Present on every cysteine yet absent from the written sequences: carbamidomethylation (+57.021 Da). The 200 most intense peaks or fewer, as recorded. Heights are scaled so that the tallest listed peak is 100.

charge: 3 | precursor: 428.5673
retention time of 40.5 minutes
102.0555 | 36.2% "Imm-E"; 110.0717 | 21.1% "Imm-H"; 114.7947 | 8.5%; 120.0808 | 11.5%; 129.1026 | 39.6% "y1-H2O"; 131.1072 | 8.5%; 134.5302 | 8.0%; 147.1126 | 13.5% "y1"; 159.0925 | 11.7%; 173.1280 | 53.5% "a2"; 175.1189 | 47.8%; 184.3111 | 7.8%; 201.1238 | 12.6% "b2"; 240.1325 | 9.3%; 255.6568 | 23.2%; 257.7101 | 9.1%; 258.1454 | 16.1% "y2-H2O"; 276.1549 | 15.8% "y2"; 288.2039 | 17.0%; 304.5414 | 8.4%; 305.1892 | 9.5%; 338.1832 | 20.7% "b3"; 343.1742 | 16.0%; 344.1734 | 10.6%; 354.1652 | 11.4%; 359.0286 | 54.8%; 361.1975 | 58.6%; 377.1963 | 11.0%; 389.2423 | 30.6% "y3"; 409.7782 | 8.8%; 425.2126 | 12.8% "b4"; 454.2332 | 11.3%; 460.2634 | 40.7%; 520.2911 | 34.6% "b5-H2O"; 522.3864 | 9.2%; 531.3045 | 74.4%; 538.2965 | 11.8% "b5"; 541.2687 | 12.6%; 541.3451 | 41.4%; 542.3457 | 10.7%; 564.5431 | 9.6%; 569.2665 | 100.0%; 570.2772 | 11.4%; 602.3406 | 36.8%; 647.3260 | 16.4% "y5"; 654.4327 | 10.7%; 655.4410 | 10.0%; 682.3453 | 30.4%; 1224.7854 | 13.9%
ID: TVHSLVEELEK
Confidence in the match: 0.99
Mods: none | Formula: C56H94N14O20 | Mass error: +2.5 ppm | Bond coverage: 8 of 10 | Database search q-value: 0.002 | Measured neutral mass: 1282.680 Da | Residues whose order the peaks leave open: T1-V2
Probably co-isolated: DARPELAAVWR (3+, m/z 428.57): 175.12 (y1), 343.17 (b3), 361.20 (y2), 460.26 (y3), 531.30 (y4), 569.27 (b5), 602.34 (y5)

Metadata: Derived from Oryza sativa. The sample was digested using trypsin. Instrument of acquisition: Q Exactive.